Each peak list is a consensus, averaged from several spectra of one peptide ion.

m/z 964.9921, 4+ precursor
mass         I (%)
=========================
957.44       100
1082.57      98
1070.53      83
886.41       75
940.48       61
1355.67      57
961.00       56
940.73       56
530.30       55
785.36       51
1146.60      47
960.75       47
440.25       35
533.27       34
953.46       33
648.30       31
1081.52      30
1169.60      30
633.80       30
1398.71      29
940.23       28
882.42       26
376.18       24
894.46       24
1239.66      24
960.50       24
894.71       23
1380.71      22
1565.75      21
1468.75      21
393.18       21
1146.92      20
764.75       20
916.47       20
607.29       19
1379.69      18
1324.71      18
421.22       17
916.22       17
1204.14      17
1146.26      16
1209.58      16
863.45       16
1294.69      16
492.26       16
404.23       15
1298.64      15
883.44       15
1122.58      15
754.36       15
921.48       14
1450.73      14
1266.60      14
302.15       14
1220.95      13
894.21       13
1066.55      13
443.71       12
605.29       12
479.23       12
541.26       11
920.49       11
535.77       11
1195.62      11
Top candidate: VPSHADFQAQQGLADKPLIDKEIGEVLATHDETQR - confident, 99%
Mods: none | Formula: C167H266N48O57 | Calculated monoisotopic mass: 3855.9391 Da | Bond coverage: 28 of 34
Assignments: 393.18 y6^2 | 404.23 y3 | 421.22 b4 | 443.71 y7^2 | 479.23 y8^2 | 492.26 b5 | 533.27 y4 | 535.77 y9^2 | 541.26 b10^2 | 605.29 b11^2 | 607.29 b6 | 633.80 b12^2 | 648.30 y5 | 754.36 b7 | 764.75 y20^3 | 785.36 y6 | 863.45 y15^2 | 882.42 b8 | 886.41 y7 | 894.21 y32^4 | 894.46 y32^4 M+1 | 894.71 y32^4 M+2 | 940.23 y34^4 | 940.48 y34^4 M+1 | 940.73 y34^4 M+2 | 953.46 b9 | 957.44 y8 | 960.50 precursor-18^4 | 960.75 precursor-17^4 | 961.00 precursor-17^4 M+1 | 1066.55 b20^2 | 1070.53 y9 | 1081.52 b10 | 1082.57 y19^2 | 1122.58 y30^3 | 1146.26 y31^3 | 1146.60 y31^3 M+1 | 1146.92 y31^3 M+2 | 1169.60 y10 | 1195.62 y21-17^2 | 1204.14 y21^2 | 1209.58 b11 | 1220.95 y33^3 | 1239.66 y22^2 | 1266.60 b12 | 1298.64 y11 | 1324.71 y24^2 | 1355.67 y12 | 1379.69 b13 | 1380.71 b13 M+1 | 1450.73 b14 | 1468.75 y13 | 1565.75 b15

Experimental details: Sample origin: Escherichia coli. Fragment ions were generated by HCD.